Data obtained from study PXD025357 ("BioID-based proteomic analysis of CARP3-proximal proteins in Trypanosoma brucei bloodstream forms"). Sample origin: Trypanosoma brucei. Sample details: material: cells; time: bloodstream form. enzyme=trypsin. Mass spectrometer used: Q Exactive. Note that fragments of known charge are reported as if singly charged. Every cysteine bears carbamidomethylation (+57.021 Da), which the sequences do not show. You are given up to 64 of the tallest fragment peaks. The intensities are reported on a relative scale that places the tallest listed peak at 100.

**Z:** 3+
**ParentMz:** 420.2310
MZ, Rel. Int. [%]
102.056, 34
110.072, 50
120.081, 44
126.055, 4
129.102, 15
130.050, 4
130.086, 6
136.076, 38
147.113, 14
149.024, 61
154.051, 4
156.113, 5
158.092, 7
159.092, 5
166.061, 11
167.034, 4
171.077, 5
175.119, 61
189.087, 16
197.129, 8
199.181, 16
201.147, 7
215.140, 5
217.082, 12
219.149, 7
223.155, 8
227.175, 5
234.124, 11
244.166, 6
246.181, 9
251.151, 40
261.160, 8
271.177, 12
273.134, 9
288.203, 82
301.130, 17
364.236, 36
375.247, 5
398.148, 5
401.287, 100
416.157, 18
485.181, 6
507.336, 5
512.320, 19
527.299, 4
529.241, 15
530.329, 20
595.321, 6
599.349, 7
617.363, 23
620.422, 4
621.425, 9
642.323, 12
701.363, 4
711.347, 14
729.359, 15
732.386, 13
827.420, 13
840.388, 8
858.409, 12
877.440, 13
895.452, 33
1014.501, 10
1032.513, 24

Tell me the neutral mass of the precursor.
It comes to 1257.671 Da, via (m/z − 1.00728) × 3.

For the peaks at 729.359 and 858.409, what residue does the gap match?
The residue mass of glutamate (E) is 129.043, which matches the gap of 129.050.

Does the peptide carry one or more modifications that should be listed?
Nope.

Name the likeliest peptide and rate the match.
{"LLHYDSELLR": 0.99}

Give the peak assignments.
immonium E 102.056 | immonium H 110.072 | immonium Y 136.076 | y1-NH3 158.092 | y1 175.119 | internal SE-CO 189.087 | a2 199.181 | y3^2 201.147 | internal SE 217.082 | internal LH-CO 223.155 | b2 227.175 | internal LH 251.151 | y2-NH3 271.177 | internal HY-CO 273.134 | y2 288.203 | internal HY 301.130 | b3 364.236 | y3 401.287 | internal HYD 416.157 | y4-H2O 512.320 | b4 527.299 | internal LHYD 529.241 | y4 530.329 | y5-H2O 599.349 | y5 617.363 | b5 642.323 | a6 701.363 | b6-H2O 711.347 | b6 729.359 | y6 732.386 | b7-H2O 840.388 | b7 858.409 | y7-H2O 877.440 | y7 895.452 | y8-H2O 1014.501 | y8 1032.513

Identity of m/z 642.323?
Ion b5 is the peak at m/z 642.323: the first 5 residues (LLHYD), charge 1+.

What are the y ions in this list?
y1, y2, y3, y4, y5, y6, y7 and y8.